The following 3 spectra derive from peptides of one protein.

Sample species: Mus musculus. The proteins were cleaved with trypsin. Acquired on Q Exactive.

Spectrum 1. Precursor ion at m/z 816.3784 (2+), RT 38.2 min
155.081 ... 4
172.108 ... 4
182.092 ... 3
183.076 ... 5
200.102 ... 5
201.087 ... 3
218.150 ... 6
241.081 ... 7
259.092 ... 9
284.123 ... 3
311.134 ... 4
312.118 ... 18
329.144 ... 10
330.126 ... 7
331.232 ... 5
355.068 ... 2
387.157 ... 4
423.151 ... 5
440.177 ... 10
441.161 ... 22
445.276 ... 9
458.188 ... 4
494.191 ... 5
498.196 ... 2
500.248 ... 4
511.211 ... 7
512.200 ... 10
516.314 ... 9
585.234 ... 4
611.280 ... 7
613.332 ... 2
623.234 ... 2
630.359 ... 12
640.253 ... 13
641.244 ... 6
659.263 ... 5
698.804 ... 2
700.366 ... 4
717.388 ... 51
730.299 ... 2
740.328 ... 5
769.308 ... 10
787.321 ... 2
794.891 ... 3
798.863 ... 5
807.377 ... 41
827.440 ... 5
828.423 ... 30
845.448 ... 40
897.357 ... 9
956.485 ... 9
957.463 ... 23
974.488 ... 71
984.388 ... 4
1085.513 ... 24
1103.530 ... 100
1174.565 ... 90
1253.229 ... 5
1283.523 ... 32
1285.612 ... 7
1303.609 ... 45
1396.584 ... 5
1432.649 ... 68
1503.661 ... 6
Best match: QAEEAEEQSNANLAK
How sure: 99%
Explained peaks: 218.150 y2, 331.232 y3, 445.276 y4, 516.314 y5, 630.359 y6, 717.388 y7, 845.448 y8, 974.488 y9, 1103.530 y10, 1174.565 y11, 1303.609 y12, 1432.649 y13, 200.102 b2, 329.144 b3, 458.188 b4, 613.332 y6-NH3, 700.366 y7-NH3, 827.440 y8-H2O, 828.423 y8-NH3, 956.485 y9-H2O, 957.463 y9-NH3, 1085.513 y10-H2O, 1285.612 y12-H2O, 182.092 b2-H2O, 183.076 b2-NH3, 311.134 b3-H2O, 312.118 b3-NH3, 440.177 b4-H2O, 441.161 b4-NH3, 511.211 b5-H2O, 512.200 b5-NH3, 640.253 b6-H2O, 641.244 b6-NH3, 897.357 b8-H2O, 984.388 b9-H2O, 1283.523 b12-H2O, 1396.584 b13-H2O, 172.108 a2, 807.377 precursor-H2O 2+, 201.087 internal-AE, 241.081 internal-EE-H2O, 259.092 internal-EE, 330.126 internal-AEE

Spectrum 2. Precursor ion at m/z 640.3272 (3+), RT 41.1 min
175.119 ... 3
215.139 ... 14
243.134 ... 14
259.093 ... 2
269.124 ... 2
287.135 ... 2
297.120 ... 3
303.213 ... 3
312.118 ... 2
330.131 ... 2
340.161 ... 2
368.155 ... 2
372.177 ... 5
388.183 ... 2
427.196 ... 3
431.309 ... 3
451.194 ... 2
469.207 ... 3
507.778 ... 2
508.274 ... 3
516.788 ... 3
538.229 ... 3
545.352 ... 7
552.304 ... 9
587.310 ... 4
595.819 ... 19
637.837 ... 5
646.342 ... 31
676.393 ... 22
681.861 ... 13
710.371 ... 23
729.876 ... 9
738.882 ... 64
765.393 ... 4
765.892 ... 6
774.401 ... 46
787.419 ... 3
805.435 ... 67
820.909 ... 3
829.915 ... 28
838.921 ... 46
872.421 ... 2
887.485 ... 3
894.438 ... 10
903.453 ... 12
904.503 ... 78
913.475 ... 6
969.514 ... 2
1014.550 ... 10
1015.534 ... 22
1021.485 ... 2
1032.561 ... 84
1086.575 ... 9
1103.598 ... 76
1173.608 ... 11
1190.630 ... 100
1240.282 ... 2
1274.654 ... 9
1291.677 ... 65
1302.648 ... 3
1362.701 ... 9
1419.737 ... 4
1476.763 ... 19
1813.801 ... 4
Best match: LEEAGGATSAQVEMNKKR
How sure: 99%
Explained peaks: 175.119 y1, 303.213 y2, 431.309 y3, 545.352 y4, 676.393 y5, 805.435 y6, 904.503 y7, 1032.561 y8, 516.788 y8 2+, 1103.598 y9, 552.304 y9 2+, 1190.630 y10, 595.819 y10 2+, 1291.677 y11, 646.342 y11 2+, 681.861 y12 2+, 1419.737 y13, 710.371 y13 2+, 1476.763 y14, 738.882 y14 2+, 774.401 y15 2+, 838.921 y16 2+, 243.134 b2, 372.177 b3, 787.419 y6-H2O, 1014.550 y8-H2O, 1015.534 y8-NH3, 507.778 y8-H2O 2+, 508.274 y8-NH3 2+, 1086.575 y9-NH3, 1173.608 y10-NH3, 587.310 y10-NH3 2+, 1274.654 y11-NH3, 729.876 y14-H2O 2+, 765.393 y15-H2O 2+, 765.892 y15-NH3 2+, 829.915 y16-H2O 2+, 894.438 y17-H2O 2+, 215.139 a2, 259.093 internal-EE, 269.124 internal-SAQ-H2O, 287.135 internal-SAQ, 312.118 internal-EEA-H2O, 330.131 internal-EEA, 388.183 internal-TSAQ

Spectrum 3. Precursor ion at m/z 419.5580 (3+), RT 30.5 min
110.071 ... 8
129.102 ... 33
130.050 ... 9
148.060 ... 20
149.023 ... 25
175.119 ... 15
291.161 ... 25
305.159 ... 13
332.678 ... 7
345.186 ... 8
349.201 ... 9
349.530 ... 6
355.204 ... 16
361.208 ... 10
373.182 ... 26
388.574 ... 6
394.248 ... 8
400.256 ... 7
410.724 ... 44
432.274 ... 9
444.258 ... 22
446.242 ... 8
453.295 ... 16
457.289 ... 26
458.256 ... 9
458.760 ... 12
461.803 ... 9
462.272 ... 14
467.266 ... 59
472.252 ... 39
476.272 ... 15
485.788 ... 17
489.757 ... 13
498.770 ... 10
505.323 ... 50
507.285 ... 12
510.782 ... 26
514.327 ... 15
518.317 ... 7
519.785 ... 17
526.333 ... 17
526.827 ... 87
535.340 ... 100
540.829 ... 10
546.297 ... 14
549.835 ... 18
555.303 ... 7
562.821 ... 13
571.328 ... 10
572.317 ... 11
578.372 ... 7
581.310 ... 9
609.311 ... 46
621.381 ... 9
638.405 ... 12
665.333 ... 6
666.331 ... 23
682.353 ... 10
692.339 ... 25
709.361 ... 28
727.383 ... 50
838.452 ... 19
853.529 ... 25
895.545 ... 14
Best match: SREVHTKISAE
How sure: 99%
Explained peaks: 148.060 y1, 373.182 b3, 472.252 b4, 609.311 b5, 305.159 b5 2+, 838.452 b7, 476.272 b8 2+, 519.785 b9 2+, 555.303 b10 2+, 130.050 y1-H2O, 410.724 b7-H2O 2+, 467.266 b8-H2O 2+, 510.782 b9-H2O 2+, 546.297 b10-H2O 2+, 345.186 a3, 444.258 a4, 400.256 internal-KISA, 110.071 Imm-H

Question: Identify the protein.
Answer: Myosin-8 (Myh8, P13542).